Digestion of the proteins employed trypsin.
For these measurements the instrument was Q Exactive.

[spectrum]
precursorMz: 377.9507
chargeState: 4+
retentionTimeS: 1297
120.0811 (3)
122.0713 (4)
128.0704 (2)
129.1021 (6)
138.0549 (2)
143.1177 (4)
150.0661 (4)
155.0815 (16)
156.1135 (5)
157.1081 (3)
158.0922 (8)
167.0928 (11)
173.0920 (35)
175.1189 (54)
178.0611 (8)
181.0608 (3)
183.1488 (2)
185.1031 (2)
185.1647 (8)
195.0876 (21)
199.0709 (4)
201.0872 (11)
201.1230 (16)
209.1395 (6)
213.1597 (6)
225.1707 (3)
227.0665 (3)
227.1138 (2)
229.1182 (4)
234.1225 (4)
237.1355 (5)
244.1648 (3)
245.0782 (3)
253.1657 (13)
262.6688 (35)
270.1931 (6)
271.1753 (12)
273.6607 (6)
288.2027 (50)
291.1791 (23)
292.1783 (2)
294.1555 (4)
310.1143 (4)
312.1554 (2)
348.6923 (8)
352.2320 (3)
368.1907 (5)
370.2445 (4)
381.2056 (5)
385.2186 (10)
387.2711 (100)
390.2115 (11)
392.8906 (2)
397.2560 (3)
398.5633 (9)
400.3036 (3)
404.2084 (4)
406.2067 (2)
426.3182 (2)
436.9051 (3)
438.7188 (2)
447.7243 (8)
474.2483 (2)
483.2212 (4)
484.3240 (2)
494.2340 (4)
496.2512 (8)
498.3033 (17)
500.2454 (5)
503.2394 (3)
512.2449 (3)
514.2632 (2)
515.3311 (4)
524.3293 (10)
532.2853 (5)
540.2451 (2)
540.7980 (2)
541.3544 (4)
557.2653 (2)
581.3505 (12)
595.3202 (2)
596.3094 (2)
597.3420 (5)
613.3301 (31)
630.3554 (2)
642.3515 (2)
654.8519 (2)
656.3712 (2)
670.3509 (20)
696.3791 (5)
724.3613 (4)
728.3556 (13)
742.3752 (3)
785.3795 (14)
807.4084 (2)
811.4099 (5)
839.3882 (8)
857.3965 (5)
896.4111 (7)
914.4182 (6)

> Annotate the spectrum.
157.1081,y1-H2O
158.0922,y1-NH3
167.0928,internal-GH-CO
173.0920,a2
175.1189,y1
185.1647,internal-VL-CO
195.0876,internal-GH
201.0872,b2
201.1230,internal-DI-CO
209.1395,internal-HV-CO
213.1597,internal-VL
227.0665,internal-ED-H2O
229.1182,internal-DI
237.1355,internal-HV
245.0782,internal-ED
262.6688,y4^2
270.1931,y2-H2O
271.1753,y2-NH3
288.2027,y2
291.1791,y5^2
294.1555,internal-GHV
310.1143,internal-DGH
348.6923,y6^2
370.2445,y3-NH3
385.2186,internal-DIR
387.2711,y3
398.5633,y10^3
406.2067,y7^2
436.9051,y11^3
498.3033,internal-DIRI
500.2454,internal-RIDD
514.2632,internal-EDIR
524.3293,y4
532.2853,y9-NH3^2
540.7980,y9^2
581.3505,y5
597.3420,y10^2
654.8519,y11^2
696.3791,y6
811.4099,y7

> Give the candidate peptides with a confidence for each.
AEDIRIDDGHVLR
Reliability: 0.99